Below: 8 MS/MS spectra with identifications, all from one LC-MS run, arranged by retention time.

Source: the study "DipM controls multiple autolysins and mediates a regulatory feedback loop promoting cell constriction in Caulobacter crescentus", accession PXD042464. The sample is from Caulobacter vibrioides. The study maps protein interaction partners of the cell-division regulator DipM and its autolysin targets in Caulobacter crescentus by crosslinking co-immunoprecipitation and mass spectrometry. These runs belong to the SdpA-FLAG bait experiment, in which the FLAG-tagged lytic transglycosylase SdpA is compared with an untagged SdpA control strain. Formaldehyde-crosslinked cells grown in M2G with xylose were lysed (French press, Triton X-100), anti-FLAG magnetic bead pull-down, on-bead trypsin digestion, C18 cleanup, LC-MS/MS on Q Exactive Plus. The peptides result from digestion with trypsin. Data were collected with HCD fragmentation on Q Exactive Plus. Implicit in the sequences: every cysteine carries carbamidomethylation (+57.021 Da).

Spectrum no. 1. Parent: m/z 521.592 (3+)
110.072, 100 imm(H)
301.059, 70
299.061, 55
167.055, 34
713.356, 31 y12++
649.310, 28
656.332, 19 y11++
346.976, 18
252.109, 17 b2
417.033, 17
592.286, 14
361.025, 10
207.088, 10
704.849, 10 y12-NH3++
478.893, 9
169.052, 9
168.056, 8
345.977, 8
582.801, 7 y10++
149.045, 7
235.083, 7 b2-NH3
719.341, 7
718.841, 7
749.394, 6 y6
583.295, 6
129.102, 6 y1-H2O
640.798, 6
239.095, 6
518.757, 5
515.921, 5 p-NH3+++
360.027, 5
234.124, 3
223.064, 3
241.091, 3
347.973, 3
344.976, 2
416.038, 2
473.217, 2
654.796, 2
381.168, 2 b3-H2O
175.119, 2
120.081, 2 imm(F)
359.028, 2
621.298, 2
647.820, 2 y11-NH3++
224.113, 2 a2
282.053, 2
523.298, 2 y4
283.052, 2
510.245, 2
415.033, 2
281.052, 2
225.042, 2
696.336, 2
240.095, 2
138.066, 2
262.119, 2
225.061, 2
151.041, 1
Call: HNFGMARPEGYRK
Estimated confidence: probable
PTMs: none | Chemical formula: C68H103N23O18S | Protein's organism: Caulobacter vibrioides | Precursor neutral mass: 1561.754 Da | Order not shown by the fragments: G4-R7, P8-E9, G10-K13

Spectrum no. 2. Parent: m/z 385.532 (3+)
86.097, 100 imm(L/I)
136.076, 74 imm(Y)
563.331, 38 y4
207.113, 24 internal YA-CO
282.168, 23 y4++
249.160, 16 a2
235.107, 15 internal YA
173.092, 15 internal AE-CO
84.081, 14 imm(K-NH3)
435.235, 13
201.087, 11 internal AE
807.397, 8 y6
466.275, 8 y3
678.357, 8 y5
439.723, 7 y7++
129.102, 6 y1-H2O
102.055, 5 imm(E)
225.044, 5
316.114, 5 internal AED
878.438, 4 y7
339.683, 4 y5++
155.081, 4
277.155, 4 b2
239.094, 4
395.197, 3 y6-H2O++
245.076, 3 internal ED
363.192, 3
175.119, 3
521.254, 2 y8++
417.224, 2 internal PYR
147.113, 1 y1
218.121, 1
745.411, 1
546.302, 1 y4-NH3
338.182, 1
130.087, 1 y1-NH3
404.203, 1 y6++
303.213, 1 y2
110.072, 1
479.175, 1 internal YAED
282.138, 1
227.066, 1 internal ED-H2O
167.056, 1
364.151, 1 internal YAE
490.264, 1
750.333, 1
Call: IYAEDPYRK
Estimated confidence: secure
PTMs: none | Chemical formula: C53H79N13O16 | Protein's organism: Caulobacter vibrioides | Precursor neutral mass: 1153.574 Da | Order not shown by the fragments: none

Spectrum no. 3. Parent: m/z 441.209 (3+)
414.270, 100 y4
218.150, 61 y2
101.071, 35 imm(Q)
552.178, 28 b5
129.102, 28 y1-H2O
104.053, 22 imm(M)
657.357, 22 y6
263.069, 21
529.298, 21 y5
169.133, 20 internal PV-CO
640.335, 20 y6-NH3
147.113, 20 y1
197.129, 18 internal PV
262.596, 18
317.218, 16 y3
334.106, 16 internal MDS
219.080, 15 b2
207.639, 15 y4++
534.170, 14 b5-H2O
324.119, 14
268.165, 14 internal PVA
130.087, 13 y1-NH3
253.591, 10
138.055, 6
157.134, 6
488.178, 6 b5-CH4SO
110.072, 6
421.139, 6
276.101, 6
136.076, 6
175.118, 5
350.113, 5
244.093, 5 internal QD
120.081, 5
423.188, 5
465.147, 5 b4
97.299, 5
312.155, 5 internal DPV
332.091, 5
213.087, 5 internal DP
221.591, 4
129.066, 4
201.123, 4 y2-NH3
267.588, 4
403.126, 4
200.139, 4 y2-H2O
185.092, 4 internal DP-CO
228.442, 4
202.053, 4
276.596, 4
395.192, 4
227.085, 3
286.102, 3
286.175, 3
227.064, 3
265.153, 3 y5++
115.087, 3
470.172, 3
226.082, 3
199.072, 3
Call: M[Oxidation]AMDSLQDPVAK
Estimated confidence: secure
PTMs: oxidation on M1 | Chemical formula: C54H92N14O20S2 | Protein's organism: Caulobacter vibrioides | Precursor neutral mass: 1320.605 Da | Order not shown by the fragments: M1-A2, M3-D4

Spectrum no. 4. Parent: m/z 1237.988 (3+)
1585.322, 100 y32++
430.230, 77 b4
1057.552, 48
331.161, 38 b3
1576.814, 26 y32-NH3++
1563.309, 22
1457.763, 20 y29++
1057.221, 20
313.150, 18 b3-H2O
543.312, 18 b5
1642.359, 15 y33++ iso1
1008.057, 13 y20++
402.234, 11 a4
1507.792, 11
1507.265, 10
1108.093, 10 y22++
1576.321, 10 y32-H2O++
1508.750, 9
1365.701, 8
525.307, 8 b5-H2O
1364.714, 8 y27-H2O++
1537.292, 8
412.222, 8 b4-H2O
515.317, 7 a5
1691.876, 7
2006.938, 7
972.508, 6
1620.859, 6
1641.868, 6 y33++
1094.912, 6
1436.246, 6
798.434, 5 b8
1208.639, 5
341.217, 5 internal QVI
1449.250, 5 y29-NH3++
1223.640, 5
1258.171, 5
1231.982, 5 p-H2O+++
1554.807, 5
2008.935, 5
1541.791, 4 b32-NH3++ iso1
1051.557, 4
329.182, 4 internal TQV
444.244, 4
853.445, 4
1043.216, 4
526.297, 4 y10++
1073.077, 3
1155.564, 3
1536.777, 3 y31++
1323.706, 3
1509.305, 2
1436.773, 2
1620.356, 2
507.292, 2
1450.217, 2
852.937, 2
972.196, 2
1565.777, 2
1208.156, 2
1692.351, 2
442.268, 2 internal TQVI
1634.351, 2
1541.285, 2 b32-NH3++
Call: TTQVIPGTPATMVAEAEPAPATTRPATPAATPSRPVR
Estimated confidence: probable
PTMs: none | Chemical formula: C160H267N47O52S | Protein's organism: Caulobacter vibrioides | Precursor neutral mass: 3710.942 Da | Order not shown by the fragments: T1-Q3, G7-T8, P9-E15, A16-E17, P18-T27, P28-R37

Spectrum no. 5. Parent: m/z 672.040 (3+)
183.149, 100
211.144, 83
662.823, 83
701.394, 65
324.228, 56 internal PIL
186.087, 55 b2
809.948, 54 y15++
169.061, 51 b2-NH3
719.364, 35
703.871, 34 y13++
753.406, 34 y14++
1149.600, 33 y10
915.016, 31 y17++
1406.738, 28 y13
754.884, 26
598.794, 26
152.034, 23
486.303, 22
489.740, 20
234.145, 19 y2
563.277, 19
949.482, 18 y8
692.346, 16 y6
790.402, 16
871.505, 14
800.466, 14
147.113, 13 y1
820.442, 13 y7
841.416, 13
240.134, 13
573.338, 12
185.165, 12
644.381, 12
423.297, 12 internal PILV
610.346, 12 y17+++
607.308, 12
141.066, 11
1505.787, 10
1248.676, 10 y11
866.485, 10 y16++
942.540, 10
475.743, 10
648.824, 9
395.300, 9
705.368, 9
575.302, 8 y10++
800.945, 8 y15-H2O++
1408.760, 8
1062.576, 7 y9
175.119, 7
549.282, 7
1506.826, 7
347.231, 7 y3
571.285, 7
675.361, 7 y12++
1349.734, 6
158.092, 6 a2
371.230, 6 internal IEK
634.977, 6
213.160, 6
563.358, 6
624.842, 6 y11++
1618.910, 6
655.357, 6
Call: GQPILVGTVSIEKSEELSK
Estimated confidence: secure
PTMs: none | Chemical formula: C88H152N22O31 | Protein's organism: Caulobacter vibrioides | Precursor neutral mass: 2013.098 Da | Order not shown by the fragments: G1-Q2, S14-E16

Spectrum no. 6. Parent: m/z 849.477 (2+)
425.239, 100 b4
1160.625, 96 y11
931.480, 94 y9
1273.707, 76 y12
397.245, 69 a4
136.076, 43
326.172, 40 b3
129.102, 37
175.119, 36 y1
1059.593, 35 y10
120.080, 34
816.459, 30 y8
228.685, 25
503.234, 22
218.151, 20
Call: [Gln->pyro-Glu]-QTLVLTKDAVEAISAR
Estimated confidence: probable
PTMs: cyclisation to pyroglutamate on the N-terminus | Chemical formula: C74H128N20O25 | Protein's organism: Caulobacter vibrioides | Precursor neutral mass: 1696.939 Da | Order not shown by the fragments: Q1-L3, A9-A15

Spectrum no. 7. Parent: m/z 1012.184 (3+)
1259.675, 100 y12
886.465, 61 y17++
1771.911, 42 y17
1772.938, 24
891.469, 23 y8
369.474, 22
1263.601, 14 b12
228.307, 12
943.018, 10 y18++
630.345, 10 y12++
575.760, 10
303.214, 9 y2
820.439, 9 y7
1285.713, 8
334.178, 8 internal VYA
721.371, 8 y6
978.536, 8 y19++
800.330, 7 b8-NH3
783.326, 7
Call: VGSNESGWVYALPVTSQPSALAVMTADRK
Estimated confidence: probable
PTMs: none | Chemical formula: C133H212N36O43S | Protein's organism: Caulobacter vibrioides | Precursor neutral mass: 3033.530 Da | Order not shown by the fragments: V1-Y10, P13-Q17, P18-L21, M24-D27, R28-K29

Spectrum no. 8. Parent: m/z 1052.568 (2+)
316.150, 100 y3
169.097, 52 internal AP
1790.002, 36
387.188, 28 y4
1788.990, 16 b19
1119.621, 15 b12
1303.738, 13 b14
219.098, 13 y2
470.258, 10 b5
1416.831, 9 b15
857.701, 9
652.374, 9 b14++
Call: ALADVLGGTLHALALETAAPAE
Estimated confidence: probable
PTMs: none | Chemical formula: C93H154N24O31 | Protein's organism: Caulobacter vibrioides | Precursor neutral mass: 2103.121 Da | Order not shown by the fragments: A1-V5, L6-A12, L13-A14, E16-A18, A21-E22